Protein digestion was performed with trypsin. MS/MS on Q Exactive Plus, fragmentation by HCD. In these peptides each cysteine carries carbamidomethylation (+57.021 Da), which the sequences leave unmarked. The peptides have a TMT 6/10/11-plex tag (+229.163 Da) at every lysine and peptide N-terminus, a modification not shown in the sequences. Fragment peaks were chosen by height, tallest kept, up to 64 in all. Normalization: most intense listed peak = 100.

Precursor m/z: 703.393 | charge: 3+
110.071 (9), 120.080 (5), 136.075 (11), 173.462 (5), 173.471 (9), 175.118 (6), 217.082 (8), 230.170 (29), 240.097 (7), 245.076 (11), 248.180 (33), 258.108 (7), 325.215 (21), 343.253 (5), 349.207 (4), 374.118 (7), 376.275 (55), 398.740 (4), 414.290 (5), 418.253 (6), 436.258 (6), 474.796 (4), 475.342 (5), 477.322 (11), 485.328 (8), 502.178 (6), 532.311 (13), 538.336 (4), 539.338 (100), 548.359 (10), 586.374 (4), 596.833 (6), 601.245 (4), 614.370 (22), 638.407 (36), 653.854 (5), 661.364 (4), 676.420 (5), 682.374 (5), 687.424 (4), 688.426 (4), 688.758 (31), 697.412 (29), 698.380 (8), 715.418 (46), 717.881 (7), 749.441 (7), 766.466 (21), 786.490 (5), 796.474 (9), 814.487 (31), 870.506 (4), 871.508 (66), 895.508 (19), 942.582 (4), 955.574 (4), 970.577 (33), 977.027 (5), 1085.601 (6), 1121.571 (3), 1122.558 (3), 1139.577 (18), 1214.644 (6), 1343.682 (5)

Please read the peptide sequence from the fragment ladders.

The precursor appears at m/z 703.393 with charge 3+; its neutral mass is 2107.157 Da.

Take water plus a proton (19.018) as the start and read the y series from the C-terminus:
y1 376.275: +357.257 = K(+229.16)
y2 539.338: +163.063 = Y
y3 638.407: +99.069 = V
y4 766.466: +128.059 = Q
y5 895.508: +129.042 = E
From the end of the y ladder to the whole peptide (MH+): 1212.66 = an unresolved gap

b-ion series, N-terminus onward, starting at 1.007 (a proton):
b1 343.253: +342.246 = L/I with the terminal +229.16
b2 414.290: +71.037 = A
b3 485.328: +71.038 = A
b4 614.370: +129.042 = E
b5 715.418: +101.048 = T
b6 814.487: +99.069 = V
b7 871.508: +57.021 = G
b8 970.577: +99.069 = V

Between the cleavages of b 970.577 and y 895.508, by the precursor mass: 243.09 = perhaps D + Q, or E + N, or G + W (order unknown)

So far the sequence reads LAAETVGV<243.09>EQVYK, with masses in place of the unread parts. L stands for leucine or isoleucine, which have the same mass.

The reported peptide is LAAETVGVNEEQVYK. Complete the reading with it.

243.09: NE, 243.086 by calculation
The peptide's calculated mass is 2107.157 Da.

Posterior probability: 0.99
Fragment matches: imm(Y) 136.075; intact tag 230.170; EQ-H2O internal 240.097; EQ internal 258.108; b(1) 343.253; y(1) 376.275; b(2) 414.290; b(3) 485.328; y(2) 539.338; a(4) 586.374; b(4) 614.370; y(3) 638.407; a(5) 687.424; b(5)-H2O 697.412; b(5) 715.418; y(4)-NH3 749.441; y(4) 766.466; a(6) 786.490; b(6)-H2O 796.474; b(6) 814.487; b(7) 871.508; y(5) 895.508; a(8) 942.582; b(8) 970.577; y(7)-NH3 1121.571